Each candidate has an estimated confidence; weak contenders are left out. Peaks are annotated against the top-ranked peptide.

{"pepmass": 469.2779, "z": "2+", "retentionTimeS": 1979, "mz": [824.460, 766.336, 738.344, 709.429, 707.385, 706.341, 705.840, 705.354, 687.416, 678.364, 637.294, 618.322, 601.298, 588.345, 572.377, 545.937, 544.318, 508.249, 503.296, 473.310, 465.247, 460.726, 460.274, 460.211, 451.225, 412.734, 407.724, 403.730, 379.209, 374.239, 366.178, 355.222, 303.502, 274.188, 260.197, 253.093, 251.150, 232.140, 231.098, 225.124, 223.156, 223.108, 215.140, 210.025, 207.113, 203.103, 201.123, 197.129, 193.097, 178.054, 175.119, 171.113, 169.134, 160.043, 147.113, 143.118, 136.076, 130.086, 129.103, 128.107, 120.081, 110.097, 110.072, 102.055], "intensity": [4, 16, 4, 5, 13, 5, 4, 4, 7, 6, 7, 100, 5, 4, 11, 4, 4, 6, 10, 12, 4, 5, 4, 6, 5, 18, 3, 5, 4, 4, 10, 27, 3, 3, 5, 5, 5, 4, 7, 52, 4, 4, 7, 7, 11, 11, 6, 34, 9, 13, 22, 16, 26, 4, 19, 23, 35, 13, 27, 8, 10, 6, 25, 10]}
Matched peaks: 147.113 = y1 +K | 260.197 = y2 +L | 374.239 = y3 +N | 473.310 = y4 +V | 572.377 = y5 +V | 709.429 = y6 +H | 355.222 = y6++ | 824.460 = y7 +D | 412.734 = y7++ | 366.178 = b3 +IDH | 465.247 = b4 +V | 678.364 = b6 +VN | 129.103 = y1-H2O | 130.086 = y1-NH3 | 403.730 = y7-H2O++ | 201.123 = a2 | 460.274 = prec-H2O++ | 110.072 = immonium H
Proposed sequence: IDHVVNLK [very high]
Modifications: none
Elemental formula: C42H72N12O12
Calculated mass: 936.5393 Da
Error: +2.1 ppm
Share of listed intensity explained: 27%
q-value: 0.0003
Source protein: Adenylate kinase (adk, A0ABT6TA35)
Precursor neutral mass: 936.541 Da
Stretches of unproven order: none

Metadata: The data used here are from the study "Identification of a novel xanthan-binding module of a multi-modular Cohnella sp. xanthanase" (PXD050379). Sample: Cohnella sp. The sample: strain: 56 VKM B-36720; genome: JAZDQE000000000; material: culture supernatant (secretome); extract: in-gel tryptic digest. The digesting enzyme was trypsin. Measured on Q Exactive HF (HCD).